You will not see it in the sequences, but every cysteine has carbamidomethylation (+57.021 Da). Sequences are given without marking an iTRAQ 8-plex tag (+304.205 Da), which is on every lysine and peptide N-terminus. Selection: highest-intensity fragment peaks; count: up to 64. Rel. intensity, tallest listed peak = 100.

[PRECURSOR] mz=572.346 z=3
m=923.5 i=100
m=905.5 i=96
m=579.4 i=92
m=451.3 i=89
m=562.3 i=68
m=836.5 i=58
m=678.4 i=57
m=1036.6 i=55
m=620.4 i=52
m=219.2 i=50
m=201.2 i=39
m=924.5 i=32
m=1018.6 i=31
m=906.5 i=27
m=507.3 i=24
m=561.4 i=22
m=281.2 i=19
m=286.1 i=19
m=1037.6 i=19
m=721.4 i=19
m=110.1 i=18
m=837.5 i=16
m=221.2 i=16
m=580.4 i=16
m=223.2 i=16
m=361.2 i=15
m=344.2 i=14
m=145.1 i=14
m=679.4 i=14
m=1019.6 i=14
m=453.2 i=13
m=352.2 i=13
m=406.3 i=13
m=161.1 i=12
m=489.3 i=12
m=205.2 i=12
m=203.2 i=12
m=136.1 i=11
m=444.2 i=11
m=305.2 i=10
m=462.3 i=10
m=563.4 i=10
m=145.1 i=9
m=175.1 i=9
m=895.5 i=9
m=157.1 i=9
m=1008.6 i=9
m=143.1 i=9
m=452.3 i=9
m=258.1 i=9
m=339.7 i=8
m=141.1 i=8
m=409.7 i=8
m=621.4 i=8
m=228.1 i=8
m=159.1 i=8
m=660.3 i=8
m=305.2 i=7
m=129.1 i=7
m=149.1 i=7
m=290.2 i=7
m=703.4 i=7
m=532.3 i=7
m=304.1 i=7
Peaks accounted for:
y1: 451.3
y5: 923.5
y5^2: 462.3
b2: 532.3
b5: 905.5
y2-H2O: 562.3
b5-H2O^2: 444.2
b5^2 or y5-H2O^2: 453.2
b6-H2O or y6-H2O: 1018.6
y6 or b6: 1036.6
y1 M+1: 452.3
y2-H2O M+1: 563.4
b5 M+1: 906.5
y5 M+1: 924.5
Likeliest peptide: VQFLLMVEK 95%
PTMs: only the fixed ones; Formula: C66[13C]14H135N17[15N]2O19S; Calculated monoisotopic mass: 1714.0313 Da; Cleavages seen: 4 of 8; Neutral mass: 1714.016 Da; Residues whose order the peaks leave open: V1-Q2, F3-L4, M6-E8

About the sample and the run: In terms of species, the sample is from Phaeodactylum tricornutum. Experimental condition: material: cells; fraction: fraction 2. The peptides were measured on LTQ Orbitrap Velos. Fragment m/z values are accurate only to about 0.5.